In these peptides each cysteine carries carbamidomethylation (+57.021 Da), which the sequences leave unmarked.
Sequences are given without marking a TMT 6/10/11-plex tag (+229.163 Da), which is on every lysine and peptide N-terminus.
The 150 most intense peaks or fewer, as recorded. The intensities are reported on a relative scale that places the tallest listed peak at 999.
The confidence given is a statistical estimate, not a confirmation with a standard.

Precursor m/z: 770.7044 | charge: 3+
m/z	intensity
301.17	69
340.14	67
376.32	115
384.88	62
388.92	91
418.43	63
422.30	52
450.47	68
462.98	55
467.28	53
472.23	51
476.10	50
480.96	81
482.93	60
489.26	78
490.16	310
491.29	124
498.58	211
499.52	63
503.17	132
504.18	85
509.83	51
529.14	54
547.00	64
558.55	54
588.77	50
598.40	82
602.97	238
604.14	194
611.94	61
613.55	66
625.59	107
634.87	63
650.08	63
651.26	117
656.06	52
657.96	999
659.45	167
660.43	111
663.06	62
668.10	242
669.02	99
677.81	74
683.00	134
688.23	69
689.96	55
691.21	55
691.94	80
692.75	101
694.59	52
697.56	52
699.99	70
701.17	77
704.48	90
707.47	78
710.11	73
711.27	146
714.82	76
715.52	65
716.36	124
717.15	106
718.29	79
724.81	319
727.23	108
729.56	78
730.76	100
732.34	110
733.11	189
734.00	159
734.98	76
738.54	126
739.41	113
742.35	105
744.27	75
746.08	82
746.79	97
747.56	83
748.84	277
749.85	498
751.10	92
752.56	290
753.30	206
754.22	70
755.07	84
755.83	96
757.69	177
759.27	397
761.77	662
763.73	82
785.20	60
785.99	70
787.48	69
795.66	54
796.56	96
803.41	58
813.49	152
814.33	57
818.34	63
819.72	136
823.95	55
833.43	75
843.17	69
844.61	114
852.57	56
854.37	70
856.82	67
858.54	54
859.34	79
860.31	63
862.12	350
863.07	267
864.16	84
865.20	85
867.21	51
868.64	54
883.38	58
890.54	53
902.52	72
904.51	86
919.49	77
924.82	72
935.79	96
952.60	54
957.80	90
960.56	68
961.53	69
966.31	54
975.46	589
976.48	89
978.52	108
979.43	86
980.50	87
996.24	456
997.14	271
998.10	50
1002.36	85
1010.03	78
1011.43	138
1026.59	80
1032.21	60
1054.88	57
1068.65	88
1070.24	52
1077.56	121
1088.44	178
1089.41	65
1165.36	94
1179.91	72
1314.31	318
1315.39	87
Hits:
#1 NSGYDTEPEIIEETNVDR	0.99
Modified residues: only the fixed ones; Calculated mass: 2309.0862 Da; Precursor error: +2.2 ppm; Matched intensity: 26%; Cleavages seen: 10 of 17; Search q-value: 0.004; Neutral mass: 2309.091 Da
Assigned peaks: 657.96 = y11^2 | 975.46 = y8 | 996.24 = b7 | 862.12 = y7 | 724.81 = b11^2 | 1314.31 = y11 | 997.14 = b7 isotope | 668.10 = b10^2 | 733.11 = y6 | 1088.44 = y9 | 503.17 = y4 | 651.26 = b4 | 388.92 = y3 | 976.48 = y8 isotope | 1068.65 = b17^2 | 1315.39 = y11 isotope | 904.51 = b14^2 | 1089.41 = y9 isotope | 867.21 = b6

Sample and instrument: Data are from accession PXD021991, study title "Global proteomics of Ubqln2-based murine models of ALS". Species in the dataset: Homo sapiens and Mus musculus. Enzymatic digestion was performed using trypsin. Which fragmentation method? CID. Fragments were measured at unit resolution, so match them within 0.5 m/z.